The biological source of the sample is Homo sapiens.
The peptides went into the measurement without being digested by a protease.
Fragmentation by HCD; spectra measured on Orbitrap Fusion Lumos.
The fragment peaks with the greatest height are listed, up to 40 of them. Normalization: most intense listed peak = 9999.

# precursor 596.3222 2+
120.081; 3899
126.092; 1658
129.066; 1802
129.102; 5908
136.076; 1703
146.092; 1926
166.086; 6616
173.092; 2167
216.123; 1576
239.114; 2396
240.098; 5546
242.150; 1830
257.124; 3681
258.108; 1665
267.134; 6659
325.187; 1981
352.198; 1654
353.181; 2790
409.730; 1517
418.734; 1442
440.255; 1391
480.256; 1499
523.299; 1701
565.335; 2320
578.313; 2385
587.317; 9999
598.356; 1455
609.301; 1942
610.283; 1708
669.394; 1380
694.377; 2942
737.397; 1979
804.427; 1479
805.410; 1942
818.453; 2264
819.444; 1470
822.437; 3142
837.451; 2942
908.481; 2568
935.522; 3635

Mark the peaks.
[(166.086, "y1 +F"), (267.134, "y2 +T"), (565.335, "y5 +KVA"), (694.377, "y6 +E"), (822.437, "y7 +Q"), (935.522, "y8 +I"), (257.124, "b2 +QQ"), (804.427, "y7-H2O"), (805.410, "y7-NH3"), (239.114, "b2-H2O"), (240.098, "b2-NH3"), (352.198, "b3-H2O"), (353.181, "b3-NH3"), (480.256, "b4-H2O"), (609.301, "b5-H2O"), (610.283, "b5-NH3"), (737.397, "b6-H2O"), (837.451, "b7-NH3"), (418.734, "b7-H2O^2"), (908.481, "b8-NH3"), (587.317, "prec-H2O^2"), (173.092, "internal AT"), (242.150, "internal QI"), (258.108, "internal QE"), (120.081, "Imm-F")]

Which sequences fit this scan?
QQIQEKVATF
How sure: almost certain, 99%

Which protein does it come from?
Serine/arginine repetitive matrix protein 2 (SRRM2, Q9UQ35), residues 85 to 94.

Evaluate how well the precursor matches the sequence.
The expected m/z is 596.3220, making the error +0.3 ppm.